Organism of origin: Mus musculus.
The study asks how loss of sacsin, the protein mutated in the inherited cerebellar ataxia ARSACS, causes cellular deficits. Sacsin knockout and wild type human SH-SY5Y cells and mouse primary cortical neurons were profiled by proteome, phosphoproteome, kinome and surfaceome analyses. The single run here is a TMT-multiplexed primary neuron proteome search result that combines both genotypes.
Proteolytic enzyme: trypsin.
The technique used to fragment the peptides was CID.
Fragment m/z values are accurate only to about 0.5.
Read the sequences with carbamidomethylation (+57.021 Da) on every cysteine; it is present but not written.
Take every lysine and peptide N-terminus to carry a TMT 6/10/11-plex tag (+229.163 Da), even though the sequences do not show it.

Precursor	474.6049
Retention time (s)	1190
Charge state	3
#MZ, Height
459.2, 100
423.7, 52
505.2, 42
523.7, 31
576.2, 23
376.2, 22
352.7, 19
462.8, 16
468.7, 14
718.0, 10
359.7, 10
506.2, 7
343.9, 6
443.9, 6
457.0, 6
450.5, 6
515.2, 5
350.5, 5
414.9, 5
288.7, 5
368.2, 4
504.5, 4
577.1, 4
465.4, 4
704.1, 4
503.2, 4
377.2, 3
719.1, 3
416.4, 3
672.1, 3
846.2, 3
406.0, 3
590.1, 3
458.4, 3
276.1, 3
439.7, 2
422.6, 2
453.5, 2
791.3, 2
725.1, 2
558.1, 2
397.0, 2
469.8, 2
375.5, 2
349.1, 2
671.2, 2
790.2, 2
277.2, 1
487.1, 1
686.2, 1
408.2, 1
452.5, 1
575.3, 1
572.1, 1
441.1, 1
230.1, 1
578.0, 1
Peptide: SVSSQQAEK
Reliability: 0.99
Modifications: only the fixed ones
Share of listed intensity explained: 75%
From protein: Protein piccolo (Pclo, Q9QYX7)
Position in protein: 235-243
Protein's organism: Mus musculus
Marked peaks:
459.2 → b7^2
423.7 → b6^2
505.2 → y2
523.7 → b8^2
576.2 → y3
376.2 → y1
352.7 → y4^2
468.7 → p-H2O^3
718.0 → b5
359.7 → b5^2
506.2 → y2 isotope
577.1 → y3 isotope
704.1 → y4
503.2 → b3
377.2 → y1 isotope
719.1 → b5 isotope
846.2 → b6
590.1 → b4